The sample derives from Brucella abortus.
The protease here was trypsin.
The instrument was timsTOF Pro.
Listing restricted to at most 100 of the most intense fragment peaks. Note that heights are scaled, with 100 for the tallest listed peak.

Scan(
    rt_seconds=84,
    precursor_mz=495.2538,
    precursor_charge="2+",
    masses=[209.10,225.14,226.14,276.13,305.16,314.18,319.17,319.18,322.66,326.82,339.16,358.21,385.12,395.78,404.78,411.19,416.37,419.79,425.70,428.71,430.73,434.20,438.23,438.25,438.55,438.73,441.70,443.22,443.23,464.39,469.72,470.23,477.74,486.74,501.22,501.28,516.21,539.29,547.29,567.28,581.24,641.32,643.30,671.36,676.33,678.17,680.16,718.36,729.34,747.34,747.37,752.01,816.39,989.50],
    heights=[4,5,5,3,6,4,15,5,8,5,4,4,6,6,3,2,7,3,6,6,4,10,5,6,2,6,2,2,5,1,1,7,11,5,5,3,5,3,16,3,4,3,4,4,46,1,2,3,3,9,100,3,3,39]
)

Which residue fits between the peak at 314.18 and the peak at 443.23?
The gap is 129.05, which matches glutamate (E), residue mass 129.04.

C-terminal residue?
R (arginine).

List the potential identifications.
NKAELDGSR, 0.99

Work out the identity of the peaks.
b3: 314.18
y3: 319.17
y4: 434.20
y8²⁺: 438.23
y8²⁺ 13C: 438.73
b4: 443.23
precursor-NH3²⁺: 486.74
b5-NH3: 539.29
y5: 547.29
y6: 676.33
y7: 747.37
precursor: 989.50

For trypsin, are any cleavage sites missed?
Yes: after K2 (1 in all).

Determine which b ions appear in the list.
b3 and b4.

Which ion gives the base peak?
The ion y7 gives the peak at m/z 747.37; it corresponds to the last 7 residues (AELDGSR), charge 1+.